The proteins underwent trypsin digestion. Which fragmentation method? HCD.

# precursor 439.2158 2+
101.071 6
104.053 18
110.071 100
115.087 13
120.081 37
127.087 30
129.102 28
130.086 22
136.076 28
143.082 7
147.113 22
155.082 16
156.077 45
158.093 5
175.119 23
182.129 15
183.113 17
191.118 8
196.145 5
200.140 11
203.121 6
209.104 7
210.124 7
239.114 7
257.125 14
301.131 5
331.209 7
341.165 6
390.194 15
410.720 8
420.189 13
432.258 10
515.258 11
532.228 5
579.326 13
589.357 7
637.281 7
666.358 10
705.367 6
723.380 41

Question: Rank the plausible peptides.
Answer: QVMVYTH
Confidence in the match: strong, 90%
Alternatives: none in contention

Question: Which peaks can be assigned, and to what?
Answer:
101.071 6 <a1+>
104.053 18 <M immonium>
110.071 100 <H immonium>
115.087 13 <?>
120.081 37 <?>
127.087 30 <?>
129.102 28 <?>
130.086 22 <?>
136.076 28 <Y immonium>
143.082 7 <?>
147.113 22 <?>
155.082 16 <?>
156.077 45 <y1+>
158.093 5 <?>
175.119 23 <?>
182.129 15 <?>
183.113 17 <?>
191.118 8 <?>
196.145 5 <?>
200.140 11 <a2+>
203.121 6 <?>
209.104 7 <?>
210.124 7 <b2-H2O+>
239.114 7 <y2-H2O+>
257.125 14 <y2+>
301.131 5 <?>
331.209 7 <?>
341.165 6 <b3-H2O+>
390.194 15 <?>
410.720 8 <?>
420.189 13 <y3+>
432.258 10 <?>
515.258 11 <?>
532.228 5 <?>
579.326 13 <?>
589.357 7 <?>
637.281 7 <?>
666.358 10 <?>
705.367 6 <?>
723.380 41 <?>